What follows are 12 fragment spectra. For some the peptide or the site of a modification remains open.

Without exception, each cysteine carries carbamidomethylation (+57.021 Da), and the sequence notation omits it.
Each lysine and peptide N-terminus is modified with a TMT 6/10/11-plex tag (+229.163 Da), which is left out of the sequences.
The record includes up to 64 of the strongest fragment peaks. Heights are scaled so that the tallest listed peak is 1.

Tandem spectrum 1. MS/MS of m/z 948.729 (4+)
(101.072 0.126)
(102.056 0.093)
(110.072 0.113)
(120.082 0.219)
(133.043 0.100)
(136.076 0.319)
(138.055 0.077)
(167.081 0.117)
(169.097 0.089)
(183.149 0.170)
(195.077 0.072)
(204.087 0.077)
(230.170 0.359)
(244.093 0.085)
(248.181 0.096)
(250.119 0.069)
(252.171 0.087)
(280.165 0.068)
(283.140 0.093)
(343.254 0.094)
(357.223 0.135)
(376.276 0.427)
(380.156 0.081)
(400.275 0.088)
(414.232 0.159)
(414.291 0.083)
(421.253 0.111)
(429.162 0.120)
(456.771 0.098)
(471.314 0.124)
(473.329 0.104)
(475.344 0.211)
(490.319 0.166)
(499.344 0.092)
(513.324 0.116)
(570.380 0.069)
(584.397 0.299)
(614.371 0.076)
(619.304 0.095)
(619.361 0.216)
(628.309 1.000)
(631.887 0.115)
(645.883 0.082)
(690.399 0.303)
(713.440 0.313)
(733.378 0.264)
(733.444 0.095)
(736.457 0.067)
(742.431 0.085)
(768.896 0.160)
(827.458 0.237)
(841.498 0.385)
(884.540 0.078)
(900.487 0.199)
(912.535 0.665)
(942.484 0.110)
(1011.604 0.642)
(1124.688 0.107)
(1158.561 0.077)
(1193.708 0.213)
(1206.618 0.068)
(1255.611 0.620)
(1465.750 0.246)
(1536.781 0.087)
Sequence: LAGLEQAVLS(+79.97)PGQNSGNYFAPIPSEDHAENK (confidence 95%)
Marked peaks: 628.309 (y(9)^2), 912.535 (b(7)), 1011.604 (b(8)), 1255.611 (y(9)), 376.276 (y(1)), 841.498 (b(6)), 230.170 (cleaved tag), 136.076 (Imm-Y), 713.440 (b(5)), 690.399 (y(4)), 584.397 (b(4)), 733.378 (y(11)^2), 1465.750 (y(11)), 827.458 (y(5)), 120.082 (Imm-F), 619.361 (y(3)), 1193.708 (b(10)-H3PO4), 490.319 (y(2)), 768.896 (y(12)^2), 414.232 (y(5)^2), 101.072 (Imm-Q), 471.314 (b(3)), 429.162 (int(PSED)), 110.072 (Imm-H), 942.484 (y(6)), 1124.688 (b(9)), 619.304 (y(9)-H2O^2), 343.254 (b(1)), 102.056 (Imm-E), 283.140 (int(PGQ)), 169.097 (int(AP)), 1536.781 (y(12)), 244.093 (int(EN)), 414.291 (b(2)), 380.156 (int(VLS(+79.97))), 884.540 (a(7)), 1158.561 (y(8))

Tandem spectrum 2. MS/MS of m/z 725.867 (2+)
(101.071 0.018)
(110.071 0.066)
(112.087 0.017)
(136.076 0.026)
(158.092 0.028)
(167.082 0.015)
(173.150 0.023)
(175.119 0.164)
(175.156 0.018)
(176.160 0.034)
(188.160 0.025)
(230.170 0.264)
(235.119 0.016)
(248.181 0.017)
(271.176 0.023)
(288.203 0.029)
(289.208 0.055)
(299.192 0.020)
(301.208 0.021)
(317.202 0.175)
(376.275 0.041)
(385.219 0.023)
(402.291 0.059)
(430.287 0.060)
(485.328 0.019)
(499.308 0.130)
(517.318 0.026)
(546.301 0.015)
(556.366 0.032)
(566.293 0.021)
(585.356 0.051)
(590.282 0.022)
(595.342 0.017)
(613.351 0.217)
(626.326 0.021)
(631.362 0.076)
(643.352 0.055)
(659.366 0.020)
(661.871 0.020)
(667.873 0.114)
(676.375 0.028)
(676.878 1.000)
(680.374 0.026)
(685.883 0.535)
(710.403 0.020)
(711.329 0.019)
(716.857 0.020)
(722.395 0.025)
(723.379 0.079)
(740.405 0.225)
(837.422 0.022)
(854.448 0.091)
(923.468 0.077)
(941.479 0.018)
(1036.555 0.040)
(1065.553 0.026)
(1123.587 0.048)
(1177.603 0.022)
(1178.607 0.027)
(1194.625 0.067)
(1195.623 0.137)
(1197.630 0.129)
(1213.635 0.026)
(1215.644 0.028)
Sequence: SIS(+79.97)NPPGSNLR (confidence 99%)
Marked peaks: 676.878 (parent-H3PO4^2), 230.170 (cleaved tag), 740.405 (y(7)), 613.351 (b(4)-H3PO4), 317.202 (b(1)), 175.119 (y(1)), 499.308 (b(3)-H3PO4), 854.448 (y(8)), 723.379 (y(7)-NH3), 923.468 (y(9)-H3PO4), 430.287 (b(2)), 402.291 (a(2)), 643.352 (y(6)), 289.208 (a(1)), 1036.555 (y(10)-H3PO4), 288.203 (y(2)), 158.092 (y(1)-NH3), 1065.553 (b(9)-H3PO4), 722.395 (y(7)-H2O), 271.176 (y(2)-NH3), 385.219 (y(3)-NH3), 837.422 (y(8)-NH3), 626.326 (y(6)-NH3), 566.293 (int(PPGSNL)), 710.403 (b(5)-H3PO4), 716.857 (parent-H2O^2), 711.329 (b(4)), 112.087 (Imm-R-NH3), 546.301 (y(5))

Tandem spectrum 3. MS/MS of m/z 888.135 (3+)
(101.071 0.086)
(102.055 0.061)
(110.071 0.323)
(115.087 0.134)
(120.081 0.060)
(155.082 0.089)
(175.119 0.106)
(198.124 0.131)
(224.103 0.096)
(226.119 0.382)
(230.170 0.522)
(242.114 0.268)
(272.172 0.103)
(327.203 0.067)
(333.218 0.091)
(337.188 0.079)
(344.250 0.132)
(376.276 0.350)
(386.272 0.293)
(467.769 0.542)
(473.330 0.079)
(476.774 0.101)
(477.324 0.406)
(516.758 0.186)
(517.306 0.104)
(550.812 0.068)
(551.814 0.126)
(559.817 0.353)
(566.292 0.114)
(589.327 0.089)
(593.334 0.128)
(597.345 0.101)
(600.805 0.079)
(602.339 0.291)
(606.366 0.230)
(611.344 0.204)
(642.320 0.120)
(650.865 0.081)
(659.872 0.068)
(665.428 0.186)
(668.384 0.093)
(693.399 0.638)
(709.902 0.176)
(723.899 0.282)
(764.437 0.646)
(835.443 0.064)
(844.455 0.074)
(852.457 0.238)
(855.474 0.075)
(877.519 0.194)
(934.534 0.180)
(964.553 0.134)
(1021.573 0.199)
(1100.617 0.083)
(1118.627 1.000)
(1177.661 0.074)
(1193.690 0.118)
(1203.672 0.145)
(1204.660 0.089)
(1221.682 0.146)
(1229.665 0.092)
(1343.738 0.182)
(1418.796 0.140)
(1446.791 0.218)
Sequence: RPLS(+79.97)GPDVSTPQPGSLASETK (confidence 99%)
Marked peaks: 1118.627 (y(9)), 764.437 (y(5)), 693.399 (y(4)), 467.769 (b(7)-H3PO4^2), 230.170 (cleaved tag), 477.324 (y(2)), 226.119 (int(PQ)), 559.817 (y(9)^2), 376.276 (y(1)), 386.272 (b(1)), 723.899 (b(12)-H3PO4^2), 242.114 (int(PGS)), 606.366 (y(3)), 1446.791 (b(12)-H3PO4), 611.344 (b(10)-H3PO4^2), 1021.573 (y(8)), 877.519 (y(6)), 516.758 (b(7)^2), 665.428 (b(4)-H3PO4), 1343.738 (y(11)), 934.534 (b(7)-H3PO4), 1221.682 (b(10)-H3PO4), 964.553 (y(7)), 198.124 (int(PQ-CO)), 566.292 (b(8)^2), 517.306 (b(8)-H3PO4^2), 224.103 (int(PGS-H2O)), 1229.665 (y(10)-NH3), 333.218 (b(4)-H3PO4^2), 155.082 (int(GP)), 101.071 (Imm-Q), 1100.617 (y(9)-H2O), 600.805 (b(9)-H2O^2), 855.474 (parent-H3PO4^3), 844.455 (b(15)-H3PO4^2), 659.872 (b(11)-H3PO4^2), 550.812 (y(9)-H2O^2), 102.055 (Imm-E)

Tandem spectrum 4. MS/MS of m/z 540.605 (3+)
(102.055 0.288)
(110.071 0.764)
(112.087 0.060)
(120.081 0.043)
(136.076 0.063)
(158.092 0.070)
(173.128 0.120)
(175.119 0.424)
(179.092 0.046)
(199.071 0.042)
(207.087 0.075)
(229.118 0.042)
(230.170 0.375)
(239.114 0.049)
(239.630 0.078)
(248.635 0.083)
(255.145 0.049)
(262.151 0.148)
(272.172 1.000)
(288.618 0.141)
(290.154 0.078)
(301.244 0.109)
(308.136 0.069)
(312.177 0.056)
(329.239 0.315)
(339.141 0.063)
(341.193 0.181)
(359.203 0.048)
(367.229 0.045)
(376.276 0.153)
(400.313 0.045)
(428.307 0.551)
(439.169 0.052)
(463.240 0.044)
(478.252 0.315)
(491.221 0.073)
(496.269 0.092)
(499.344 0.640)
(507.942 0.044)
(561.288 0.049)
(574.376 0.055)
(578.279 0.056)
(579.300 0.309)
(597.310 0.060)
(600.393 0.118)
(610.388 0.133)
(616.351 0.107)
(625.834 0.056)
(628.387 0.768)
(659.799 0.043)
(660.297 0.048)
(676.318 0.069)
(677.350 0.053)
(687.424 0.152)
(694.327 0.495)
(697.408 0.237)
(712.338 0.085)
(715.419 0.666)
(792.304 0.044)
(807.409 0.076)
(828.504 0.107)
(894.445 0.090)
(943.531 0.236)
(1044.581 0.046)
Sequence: VVAESLDTHS(+79.97)PR (confidence 99%)
Marked peaks: 272.172 (y(2)), 628.387 (b(4)), 110.071 (Imm-H), 715.419 (b(5)), 499.344 (b(3)), 428.307 (b(2)), 694.327 (y(6)-H3PO4), 175.119 (y(1)), 230.170 (cleaved tag), 329.239 (b(1)), 478.252 (y(4)-H3PO4), 579.300 (y(5)-H3PO4), 102.055 (Imm-E), 697.408 (b(5)-H2O), 943.531 (b(7)), 341.193 (y(3)-H3PO4), 687.424 (a(5)), 288.618 (y(4)^2), 600.393 (a(4)), 301.244 (a(1)), 828.504 (b(6)), 894.445 (y(8)-H3PO4), 239.630 (y(4)-H3PO4^2), 290.154 (y(5)-H3PO4^2), 807.409 (y(7)-H3PO4), 158.092 (y(1)-NH3), 339.141 (y(5)^2), 112.087 (Imm-R-NH3), 625.834 (b(10)-H3PO4^2), 439.169 (y(3)), 255.145 (y(2)-NH3), 239.114 (int(TH)), 1044.581 (b(8)), 400.313 (a(2)), 507.942 (parent-H3PO4^3), 792.304 (y(6)), 229.118 (int(LD))

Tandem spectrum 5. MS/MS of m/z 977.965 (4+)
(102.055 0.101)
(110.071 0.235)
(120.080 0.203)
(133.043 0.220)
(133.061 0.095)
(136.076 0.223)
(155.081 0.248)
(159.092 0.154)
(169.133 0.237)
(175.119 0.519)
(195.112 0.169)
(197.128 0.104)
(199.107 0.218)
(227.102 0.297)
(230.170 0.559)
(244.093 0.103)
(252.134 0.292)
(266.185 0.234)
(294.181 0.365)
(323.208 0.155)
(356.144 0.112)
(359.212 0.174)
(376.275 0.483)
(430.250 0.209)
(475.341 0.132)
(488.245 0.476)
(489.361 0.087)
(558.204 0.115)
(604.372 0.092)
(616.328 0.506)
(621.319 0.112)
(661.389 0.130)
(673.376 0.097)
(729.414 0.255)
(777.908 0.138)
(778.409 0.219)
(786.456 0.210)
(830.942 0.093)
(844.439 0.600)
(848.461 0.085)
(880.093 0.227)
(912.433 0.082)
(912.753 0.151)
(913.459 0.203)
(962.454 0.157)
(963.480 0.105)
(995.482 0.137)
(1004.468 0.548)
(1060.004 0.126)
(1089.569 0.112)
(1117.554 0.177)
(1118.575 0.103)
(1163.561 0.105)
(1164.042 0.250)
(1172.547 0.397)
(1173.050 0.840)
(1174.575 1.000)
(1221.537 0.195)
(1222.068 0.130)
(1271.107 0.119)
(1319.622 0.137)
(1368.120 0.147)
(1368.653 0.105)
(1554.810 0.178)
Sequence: EAWLDCLGPPVPEESDMTPQTQGKES(+79.97)PTDR (confidence 85%)
Marked peaks: 1174.575 (b(8)), 1173.050 (y(19)-H3PO4^2 isotope), 844.439 (b(5)), 230.170 (cleaved tag), 1004.468 (b(6)), 175.119 (y(1)), 616.328 (b(3)), 488.245 (y(4)), 1172.547 (y(19)-H3PO4^2), 294.181 (int(PPV)), 227.102 (int(PE)), 252.134 (int(GPP)), 729.414 (b(4)), 155.081 (int(GP)), 169.133 (int(PV-CO)), 133.043 (Imm-C(cam)), 778.409 (y(12)-H3PO4^2 isotope), 199.107 (int(TP)), 430.250 (b(2)), 1221.537 (y(19)^2), 1554.810 (y(12)-H3PO4), 1117.554 (b(7)), 359.212 (b(1)), 195.112 (int(PP)), 159.092 (Imm-W), 1368.120 (y(22)^2), 777.908 (y(12)-H3PO4^2), 558.204 (int(PEESD)), 356.144 (int(PEE)), 197.128 (int(PV)), 102.055 (Imm-E)

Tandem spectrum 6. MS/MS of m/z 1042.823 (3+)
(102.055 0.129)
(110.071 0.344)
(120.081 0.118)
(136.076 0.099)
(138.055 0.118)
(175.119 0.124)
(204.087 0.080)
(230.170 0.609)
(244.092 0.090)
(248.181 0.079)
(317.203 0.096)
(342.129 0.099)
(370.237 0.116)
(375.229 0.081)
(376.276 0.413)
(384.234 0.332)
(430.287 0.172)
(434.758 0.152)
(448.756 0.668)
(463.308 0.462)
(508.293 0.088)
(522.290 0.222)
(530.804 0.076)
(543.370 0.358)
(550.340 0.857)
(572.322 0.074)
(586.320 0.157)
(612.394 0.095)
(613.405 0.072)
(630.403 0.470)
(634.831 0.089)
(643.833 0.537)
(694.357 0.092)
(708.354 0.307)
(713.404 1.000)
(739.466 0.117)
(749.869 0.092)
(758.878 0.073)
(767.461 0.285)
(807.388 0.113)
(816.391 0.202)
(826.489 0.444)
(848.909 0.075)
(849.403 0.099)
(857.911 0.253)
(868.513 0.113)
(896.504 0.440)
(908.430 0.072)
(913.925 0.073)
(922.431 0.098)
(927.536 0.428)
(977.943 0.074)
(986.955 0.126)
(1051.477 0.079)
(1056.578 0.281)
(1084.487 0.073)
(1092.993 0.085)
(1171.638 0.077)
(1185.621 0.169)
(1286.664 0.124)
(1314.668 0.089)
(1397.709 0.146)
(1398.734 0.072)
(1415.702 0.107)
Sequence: SLLSHEFQDETDT(+79.97)EEETLYSSK (confidence 99%)
Marked peaks: 713.404 (y(4)), 550.340 (y(3)), 448.756 (b(6)^2), 230.170 (cleaved tag), 643.833 (b(9)^2), 630.403 (b(4)), 463.308 (y(2)), 826.489 (y(5)), 896.504 (b(6)), 927.536 (y(6)), 376.276 (y(1)), 543.370 (b(3)), 110.071 (Imm-H), 384.234 (b(5)^2), 708.354 (b(10)^2), 767.461 (b(5)), 1056.578 (y(7)), 857.911 (b(13)-H3PO4^2), 522.290 (b(7)^2), 816.391 (b(12)^2), 430.287 (b(2)), 1185.621 (y(8)), 586.320 (b(8)^2), 102.055 (Imm-E), 986.955 (b(15)-H3PO4^2), 1286.664 (b(9)), 120.081 (Imm-F), 739.466 (a(5)), 807.388 (b(12)-H2O^2), 868.513 (a(6)), 1415.702 (b(10)), 136.076 (Imm-Y), 922.431 (b(14)-H3PO4^2), 317.203 (b(1)), 612.394 (b(4)-H2O), 749.869 (b(11)-H2O^2), 244.092 (int(QD)), 634.831 (b(9)-H2O^2), 1314.668 (y(9)), 375.229 (b(5)-H2O^2), 1051.477 (b(16)-H3PO4^2), 1171.638 (b(8)), 758.878 (b(11)^2)

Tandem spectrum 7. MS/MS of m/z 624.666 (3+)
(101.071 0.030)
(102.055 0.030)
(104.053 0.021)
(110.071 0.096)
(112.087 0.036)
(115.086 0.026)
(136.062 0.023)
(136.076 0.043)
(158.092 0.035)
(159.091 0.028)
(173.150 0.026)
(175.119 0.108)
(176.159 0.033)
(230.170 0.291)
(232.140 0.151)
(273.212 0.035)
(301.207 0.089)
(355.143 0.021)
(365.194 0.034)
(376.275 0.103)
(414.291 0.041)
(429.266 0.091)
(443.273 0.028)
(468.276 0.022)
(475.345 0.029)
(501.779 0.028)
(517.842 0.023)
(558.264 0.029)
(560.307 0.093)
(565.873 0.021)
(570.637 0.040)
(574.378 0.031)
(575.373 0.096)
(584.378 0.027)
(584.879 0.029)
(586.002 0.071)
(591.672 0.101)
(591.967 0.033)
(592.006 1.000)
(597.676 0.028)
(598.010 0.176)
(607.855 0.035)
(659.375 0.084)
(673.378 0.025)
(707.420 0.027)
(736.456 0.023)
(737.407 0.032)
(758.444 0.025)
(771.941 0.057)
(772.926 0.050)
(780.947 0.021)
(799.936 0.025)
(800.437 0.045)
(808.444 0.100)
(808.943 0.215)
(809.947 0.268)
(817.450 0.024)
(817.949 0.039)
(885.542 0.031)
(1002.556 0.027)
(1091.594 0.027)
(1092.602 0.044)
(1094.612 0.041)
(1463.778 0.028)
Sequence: AQMVLSKS(+79.97)QEGR (confidence 85%); AQMVLS(+79.97)KSQEGR (confidence 15%)
Marked peaks for the first candidate: 592.006 (parent-H3PO4^3), 230.170 (cleaved tag), 232.140 (y(2)), 175.119 (y(1)), 560.307 (b(3)), 429.266 (b(2)), 301.207 (b(1)), 659.375 (b(4)), 771.941 (b(10)-H3PO4^2), 112.087 (Imm-R-NH3), 607.855 (y(9)-H3PO4^2), 158.092 (y(1)-NH3), 273.212 (a(1)), 737.407 (y(11)-H3PO4^2), 101.071 (Imm-Q), 102.055 (Imm-E), 558.264 (y(5)-H3PO4), 501.779 (y(7)-H3PO4^2), 1002.556 (y(7)-H3PO4), 707.420 (b(9)-H3PO4^2), 673.378 (y(10)-H3PO4^2), 104.053 (Imm-M)

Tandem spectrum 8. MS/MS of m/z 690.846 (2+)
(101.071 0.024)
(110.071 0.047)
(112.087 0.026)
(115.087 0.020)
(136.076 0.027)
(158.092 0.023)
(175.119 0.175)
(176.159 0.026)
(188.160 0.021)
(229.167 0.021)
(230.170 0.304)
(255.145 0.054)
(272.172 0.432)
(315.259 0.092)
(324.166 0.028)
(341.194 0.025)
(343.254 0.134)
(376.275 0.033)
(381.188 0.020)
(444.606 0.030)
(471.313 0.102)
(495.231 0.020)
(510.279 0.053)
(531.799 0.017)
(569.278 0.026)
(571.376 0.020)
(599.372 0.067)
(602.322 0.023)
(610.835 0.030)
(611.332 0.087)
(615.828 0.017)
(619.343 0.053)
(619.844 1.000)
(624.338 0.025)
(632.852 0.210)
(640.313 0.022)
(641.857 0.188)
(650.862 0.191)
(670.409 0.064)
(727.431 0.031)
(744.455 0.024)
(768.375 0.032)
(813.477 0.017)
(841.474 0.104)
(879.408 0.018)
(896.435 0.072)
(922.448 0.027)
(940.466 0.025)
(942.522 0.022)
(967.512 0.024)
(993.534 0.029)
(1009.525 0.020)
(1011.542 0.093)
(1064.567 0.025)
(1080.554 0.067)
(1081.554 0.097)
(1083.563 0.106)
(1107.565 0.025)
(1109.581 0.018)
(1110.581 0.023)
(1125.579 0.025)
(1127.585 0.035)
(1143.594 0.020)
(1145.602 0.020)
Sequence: IQQAGNTS(+79.97)PR (confidence 99%)
Marked peaks: 272.172 (y(2)), 230.170 (cleaved tag), 641.857 (parent-H3PO4^2), 175.119 (y(1)), 343.254 (b(1)), 841.474 (b(6)), 471.313 (b(2)), 1011.542 (b(8)-H3PO4), 315.259 (a(1)), 599.372 (b(3)), 670.409 (b(4)), 255.145 (y(2)-NH3), 727.431 (b(5)), 112.087 (Imm-R-NH3), 940.466 (y(9)-H3PO4), 341.194 (y(3)-H3PO4), 101.071 (Imm-Q), 158.092 (y(1)-NH3), 942.522 (b(7)), 571.376 (a(3)), 813.477 (a(6))

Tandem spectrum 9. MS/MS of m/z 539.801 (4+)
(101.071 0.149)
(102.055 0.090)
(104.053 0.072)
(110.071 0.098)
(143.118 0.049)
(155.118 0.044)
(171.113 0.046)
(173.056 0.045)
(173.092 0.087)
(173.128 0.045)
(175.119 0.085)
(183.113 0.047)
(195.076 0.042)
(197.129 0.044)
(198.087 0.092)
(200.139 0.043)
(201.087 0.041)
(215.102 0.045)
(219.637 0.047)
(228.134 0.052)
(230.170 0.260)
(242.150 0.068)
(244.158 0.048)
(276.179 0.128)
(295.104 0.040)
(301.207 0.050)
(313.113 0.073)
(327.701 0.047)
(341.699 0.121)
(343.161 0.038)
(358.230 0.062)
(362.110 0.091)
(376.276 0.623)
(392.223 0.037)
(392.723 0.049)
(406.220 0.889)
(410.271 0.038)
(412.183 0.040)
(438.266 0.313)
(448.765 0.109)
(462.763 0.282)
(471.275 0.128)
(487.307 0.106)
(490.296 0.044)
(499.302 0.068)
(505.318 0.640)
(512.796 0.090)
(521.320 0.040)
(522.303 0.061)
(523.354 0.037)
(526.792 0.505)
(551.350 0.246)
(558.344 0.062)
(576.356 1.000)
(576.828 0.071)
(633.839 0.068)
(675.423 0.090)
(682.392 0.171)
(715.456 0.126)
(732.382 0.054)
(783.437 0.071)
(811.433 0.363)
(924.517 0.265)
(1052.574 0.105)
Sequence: AHLMEIQVNGGTVAEK picked at isotope +1 (confidence 90%)
Marked peaks: 576.356 (y(3)), 406.220 (b(5)^2), 505.318 (y(2)), 376.276 (y(1)), 526.792 (b(7)^2), 811.433 (b(5)), 438.266 (b(2)), 462.763 (b(6)^2), 924.517 (b(6)), 230.170 (cleaved tag), 551.350 (b(3)), 682.392 (b(4)), 101.071 (Imm-Q), 276.179 (b(3)^2), 341.699 (b(4)^2), 487.307 (y(2)-H2O), 1052.574 (b(7)), 110.071 (Imm-H), 675.423 (y(4)), 102.055 (Imm-E), 173.092 (int(AE-CO)), 104.053 (Imm-M), 783.437 (a(5)), 242.150 (int(IQ)), 558.344 (y(3)-H2O), 732.382 (b(12)-NH3^2), 228.134 (int(QV)), 301.207 (b(1)), 143.118 (int(VA-CO)), 244.158 (y(2)-H2O^2), 219.637 (b(2)^2), 171.113 (int(VA)), 200.139 (int(QV-CO)), 201.087 (int(AE)), 410.271 (a(2)), 523.354 (a(3))

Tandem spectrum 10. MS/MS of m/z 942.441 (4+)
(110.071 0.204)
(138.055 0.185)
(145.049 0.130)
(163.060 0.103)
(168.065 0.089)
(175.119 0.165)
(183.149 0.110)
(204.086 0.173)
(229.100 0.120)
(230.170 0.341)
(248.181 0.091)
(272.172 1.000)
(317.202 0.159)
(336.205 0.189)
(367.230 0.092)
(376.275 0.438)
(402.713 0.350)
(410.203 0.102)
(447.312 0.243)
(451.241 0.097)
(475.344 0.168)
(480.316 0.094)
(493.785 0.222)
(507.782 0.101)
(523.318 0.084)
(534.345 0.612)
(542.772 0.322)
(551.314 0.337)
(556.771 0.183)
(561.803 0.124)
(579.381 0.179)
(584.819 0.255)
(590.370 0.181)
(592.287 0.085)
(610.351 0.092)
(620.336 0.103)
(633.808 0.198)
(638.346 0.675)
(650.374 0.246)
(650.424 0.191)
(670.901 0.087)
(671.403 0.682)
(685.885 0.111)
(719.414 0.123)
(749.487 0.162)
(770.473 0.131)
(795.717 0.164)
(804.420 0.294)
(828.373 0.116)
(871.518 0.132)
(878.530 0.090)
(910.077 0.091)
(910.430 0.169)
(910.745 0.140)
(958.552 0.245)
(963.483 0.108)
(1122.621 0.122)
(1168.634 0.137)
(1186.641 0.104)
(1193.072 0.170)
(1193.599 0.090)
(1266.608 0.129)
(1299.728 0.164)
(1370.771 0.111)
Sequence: SPHSPS(+79.97)PIAT(+79.97)PPSQSSSCSDAPMLSTVHSAK (confidence 25%); SPHSPS(+79.97)PIATPPSQSS(+79.97)SCSDAPMLSTVHSAK (confidence 15%); SPHSPS(+79.97)PIATPPSQS(+79.97)SSCSDAPMLSTVHSAK (confidence 15%); SPHSPS(+79.97)PIATPPS(+79.97)QSSSCSDAPMLSTVHSAK (confidence 15%)
Marked peaks for the first candidate: 671.403 (y(4)), 638.346 (b(4)), 534.345 (y(3)), 376.275 (y(1)), 402.713 (b(6)-H3PO4^2), 230.170 (cleaved tag), 551.314 (b(3)), 804.420 (b(6)-H3PO4), 650.374 (y(10)^2), 958.552 (y(7)), 447.312 (y(2)), 110.071 (Imm-H), 633.808 (b(10)-H3PO4^2), 336.205 (y(4)^2), 556.771 (b(8)^2), 1193.072 (y(21)-H2O^2), 1299.728 (y(10)), 317.202 (b(1)), 871.518 (y(6)), 770.473 (y(5)), 1266.608 (b(10)-H3PO4), 229.100 (int(PM)), 1370.771 (y(11)), 685.885 (y(11)^2), 620.336 (b(4)-H2O), 410.203 (int(PPSQ)), 507.782 (b(8)-H3PO4^2), 451.241 (b(7)-H3PO4^2), 610.351 (a(4)), 592.287 (b(9)^2), 523.318 (a(3))

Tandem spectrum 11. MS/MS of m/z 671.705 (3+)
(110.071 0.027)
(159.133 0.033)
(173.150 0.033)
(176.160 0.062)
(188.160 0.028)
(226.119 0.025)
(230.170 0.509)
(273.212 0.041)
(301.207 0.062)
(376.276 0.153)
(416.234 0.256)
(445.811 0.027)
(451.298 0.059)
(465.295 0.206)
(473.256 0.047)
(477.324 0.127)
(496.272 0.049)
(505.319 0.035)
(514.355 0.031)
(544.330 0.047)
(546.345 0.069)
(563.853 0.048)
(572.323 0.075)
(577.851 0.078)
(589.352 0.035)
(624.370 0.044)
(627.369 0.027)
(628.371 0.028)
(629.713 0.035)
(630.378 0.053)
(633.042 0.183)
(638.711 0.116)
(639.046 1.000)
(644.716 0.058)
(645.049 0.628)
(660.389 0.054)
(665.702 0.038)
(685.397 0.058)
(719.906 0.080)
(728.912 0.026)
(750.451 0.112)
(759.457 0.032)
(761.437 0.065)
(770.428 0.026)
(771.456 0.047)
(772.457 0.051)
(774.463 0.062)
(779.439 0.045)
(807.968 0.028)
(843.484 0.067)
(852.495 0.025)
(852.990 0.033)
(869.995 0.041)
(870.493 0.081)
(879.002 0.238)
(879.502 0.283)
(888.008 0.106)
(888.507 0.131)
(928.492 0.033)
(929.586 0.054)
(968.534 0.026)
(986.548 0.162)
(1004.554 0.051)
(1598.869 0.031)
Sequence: ADGVKPQTNS(+79.97)TK (confidence 98%)
Marked peaks: 639.046 (parent-H3PO4^3), 230.170 (cleaved tag), 416.234 (b(2)), 465.295 (b(5)^2), 986.548 (y(7)-H3PO4), 376.276 (y(1)), 477.324 (y(2)), 750.451 (y(10)-H3PO4^2), 719.906 (b(10)-H3PO4^2), 577.851 (b(7)^2), 572.323 (b(4)), 546.345 (y(3)-H3PO4), 761.437 (y(5)-H3PO4), 301.207 (b(1)), 685.397 (b(9)^2), 660.389 (y(4)-H3PO4), 929.586 (b(5)), 544.330 (a(4)), 473.256 (b(3)), 273.212 (a(1)), 665.702 (parent-H2O^3), 514.355 (int(GVK)), 807.968 (y(11)-H3PO4^2), 628.371 (b(8)^2), 770.428 (b(11)-H3PO4^2), 226.119 (int(PQ))

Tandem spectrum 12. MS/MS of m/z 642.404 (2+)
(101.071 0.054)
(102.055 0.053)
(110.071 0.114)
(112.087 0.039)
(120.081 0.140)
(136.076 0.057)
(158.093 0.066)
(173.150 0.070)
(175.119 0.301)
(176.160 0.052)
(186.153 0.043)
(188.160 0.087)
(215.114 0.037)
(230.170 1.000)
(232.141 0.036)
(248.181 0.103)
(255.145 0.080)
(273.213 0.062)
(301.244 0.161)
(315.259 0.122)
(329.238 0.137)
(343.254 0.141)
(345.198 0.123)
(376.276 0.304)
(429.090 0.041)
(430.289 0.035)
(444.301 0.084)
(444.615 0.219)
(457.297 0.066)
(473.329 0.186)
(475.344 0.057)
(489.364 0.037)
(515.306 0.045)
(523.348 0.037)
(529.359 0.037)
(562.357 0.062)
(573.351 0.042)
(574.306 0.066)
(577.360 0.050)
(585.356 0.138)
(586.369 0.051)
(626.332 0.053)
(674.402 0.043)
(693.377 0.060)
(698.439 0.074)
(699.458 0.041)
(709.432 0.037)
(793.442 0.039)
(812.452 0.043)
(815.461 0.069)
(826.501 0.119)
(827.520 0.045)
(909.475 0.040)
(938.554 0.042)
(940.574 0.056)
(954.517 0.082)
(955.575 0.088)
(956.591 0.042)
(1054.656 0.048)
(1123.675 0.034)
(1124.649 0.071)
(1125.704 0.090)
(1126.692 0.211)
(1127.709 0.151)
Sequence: VQQIQLLGR (confidence 99%)
Marked peaks: 230.170 (cleaved tag), 175.119 (y(1)), 301.244 (a(1)), 585.356 (b(3)), 329.238 (b(1)), 826.501 (b(5)), 955.575 (y(8)), 698.439 (b(4)), 457.297 (b(2)), 158.093 (y(1)-NH3), 101.071 (Imm-Q), 586.369 (y(5)), 827.520 (y(7)), 938.554 (y(8)-NH3), 699.458 (y(6)), 112.087 (Imm-R-NH3), 215.114 (y(2)-NH3), 232.141 (y(2))

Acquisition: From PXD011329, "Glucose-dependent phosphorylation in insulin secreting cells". Source organism: Rattus norvegicus. Protease: trypsin. These spectra were measured on LTQ Orbitrap Elite.